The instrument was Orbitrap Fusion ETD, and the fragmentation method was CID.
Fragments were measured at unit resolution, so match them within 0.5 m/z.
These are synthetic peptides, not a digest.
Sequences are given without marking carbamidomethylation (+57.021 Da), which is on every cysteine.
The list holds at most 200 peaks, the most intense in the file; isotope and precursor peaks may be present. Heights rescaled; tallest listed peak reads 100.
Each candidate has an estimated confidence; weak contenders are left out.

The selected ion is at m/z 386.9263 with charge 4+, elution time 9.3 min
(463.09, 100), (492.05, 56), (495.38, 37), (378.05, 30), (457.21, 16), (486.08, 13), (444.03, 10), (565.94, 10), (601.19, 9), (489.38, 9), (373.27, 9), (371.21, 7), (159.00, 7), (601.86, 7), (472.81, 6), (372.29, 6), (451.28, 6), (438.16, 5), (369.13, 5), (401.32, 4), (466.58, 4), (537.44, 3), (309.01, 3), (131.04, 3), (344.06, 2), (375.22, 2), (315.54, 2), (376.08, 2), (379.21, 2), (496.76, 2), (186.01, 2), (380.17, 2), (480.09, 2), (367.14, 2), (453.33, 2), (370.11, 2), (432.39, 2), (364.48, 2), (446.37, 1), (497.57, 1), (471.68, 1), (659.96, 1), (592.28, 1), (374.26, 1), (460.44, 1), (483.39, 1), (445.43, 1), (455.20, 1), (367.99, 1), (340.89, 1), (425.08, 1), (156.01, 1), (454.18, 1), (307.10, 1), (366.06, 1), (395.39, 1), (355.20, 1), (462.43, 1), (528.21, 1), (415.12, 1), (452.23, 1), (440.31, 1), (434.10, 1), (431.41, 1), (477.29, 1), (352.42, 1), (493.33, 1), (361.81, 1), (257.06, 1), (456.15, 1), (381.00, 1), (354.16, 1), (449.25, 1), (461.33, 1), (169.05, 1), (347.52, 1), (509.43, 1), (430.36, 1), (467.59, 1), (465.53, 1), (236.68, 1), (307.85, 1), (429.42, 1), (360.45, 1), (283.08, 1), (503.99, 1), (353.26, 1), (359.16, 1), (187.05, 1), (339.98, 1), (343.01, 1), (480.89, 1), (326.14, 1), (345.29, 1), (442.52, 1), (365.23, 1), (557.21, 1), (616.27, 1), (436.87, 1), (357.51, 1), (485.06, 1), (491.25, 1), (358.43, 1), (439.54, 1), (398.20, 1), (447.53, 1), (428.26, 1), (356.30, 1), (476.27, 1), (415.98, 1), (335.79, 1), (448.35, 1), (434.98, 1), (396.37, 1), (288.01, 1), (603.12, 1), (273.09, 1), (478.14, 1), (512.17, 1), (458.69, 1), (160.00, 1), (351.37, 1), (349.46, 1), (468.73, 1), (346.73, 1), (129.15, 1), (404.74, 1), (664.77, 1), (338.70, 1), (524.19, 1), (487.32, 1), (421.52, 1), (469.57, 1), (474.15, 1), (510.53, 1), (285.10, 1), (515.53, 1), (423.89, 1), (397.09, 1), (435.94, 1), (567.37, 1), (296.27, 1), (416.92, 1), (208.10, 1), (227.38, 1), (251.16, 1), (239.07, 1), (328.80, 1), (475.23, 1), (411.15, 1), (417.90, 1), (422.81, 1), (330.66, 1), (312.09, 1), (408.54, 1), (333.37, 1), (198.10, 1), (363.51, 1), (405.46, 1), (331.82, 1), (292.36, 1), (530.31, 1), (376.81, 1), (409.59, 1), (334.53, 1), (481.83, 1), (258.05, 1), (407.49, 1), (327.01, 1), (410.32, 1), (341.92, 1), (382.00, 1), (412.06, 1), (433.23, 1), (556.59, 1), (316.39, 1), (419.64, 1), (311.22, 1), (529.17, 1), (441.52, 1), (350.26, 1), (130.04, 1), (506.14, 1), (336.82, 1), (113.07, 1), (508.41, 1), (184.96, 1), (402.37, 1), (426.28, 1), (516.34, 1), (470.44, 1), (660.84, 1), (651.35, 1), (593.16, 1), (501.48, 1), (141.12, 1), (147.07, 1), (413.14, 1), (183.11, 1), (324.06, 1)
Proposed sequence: ASGQAGEGHHTGDLAH (prob. 99%)
Modifications: none | Formula: C62H93N23O24 | Mass error: -0.2 ppm | Backbone bonds with an ion: 6 of 15 | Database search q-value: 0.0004 | Cleavage: one end was not made by the enzyme | Residues the ladder does not order: G3-Q4, G6-E7, G8-H10, T11-H16
Identified fragments: 463.09 (y14^3+); 492.05 (y15^3+); 486.08 (y15-18^3+); 444.03 (y8^2+ or y13^3+); 565.94 (y11^2+); 601.19 (b7 or y12^2+); 159.00 (b2); 472.81 (y9^2+); 401.32 (y12^3+); 466.58 (b10^2+); 131.04 (a2); 344.06 (b4); 315.54 (y9^3+)